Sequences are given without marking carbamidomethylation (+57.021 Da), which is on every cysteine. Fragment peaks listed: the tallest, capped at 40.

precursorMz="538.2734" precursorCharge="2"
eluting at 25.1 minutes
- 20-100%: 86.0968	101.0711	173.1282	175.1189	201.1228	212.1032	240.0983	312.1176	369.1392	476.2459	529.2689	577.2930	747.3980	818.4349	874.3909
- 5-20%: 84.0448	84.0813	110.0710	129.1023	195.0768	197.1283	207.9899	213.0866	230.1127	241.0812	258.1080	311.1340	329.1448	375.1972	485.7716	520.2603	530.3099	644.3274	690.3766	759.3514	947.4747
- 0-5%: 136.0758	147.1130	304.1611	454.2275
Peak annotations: 175.1189 is y1 | 304.1611 is y2 | 375.1972 is y3 | 476.2459 is y4 | 577.2930 is y5 | 690.3766 is y6 | 747.3980 is y7 | 818.4349 is y8 | 947.4747 is y9 | 258.1080 is b2 | 329.1448 is b3 | 240.0983 is b2-H2O | 241.0812 is b2-NH3 | 311.1340 is b3-H2O | 312.1176 is b3-NH3 | 369.1392 is b4-NH3 | 101.0711 is a1 | 230.1127 is a2 | 529.2689 is p-H2O^2 | 84.0448 is immonium E-H2O | 86.0968 is immonium L/I
First choice: QEAGLTTAER
P(correct): 0.99
PTMs: none
Formula: C43H74N14O18
Calculated monoisotopic mass: 1074.5306 Da
Precursor mass error: +1.6 ppm
Matched intensity: 67%
Bond coverage: 9 of 9
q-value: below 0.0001
Protein: Band 7 domain-containing protein (RAM_23765, A0A9R0NZ04)
Position in protein: 103-112
Protein's organism: Amycolatopsis mediterranei
Measured neutral mass: 1074.532 Da

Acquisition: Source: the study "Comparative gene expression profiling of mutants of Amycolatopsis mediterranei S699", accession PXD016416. The sample was taken from Amycolatopsis mediterranei S699. Conditions of this sample: material: cells. Digestion enzyme: trypsin. Analysis was carried out on Q Exactive.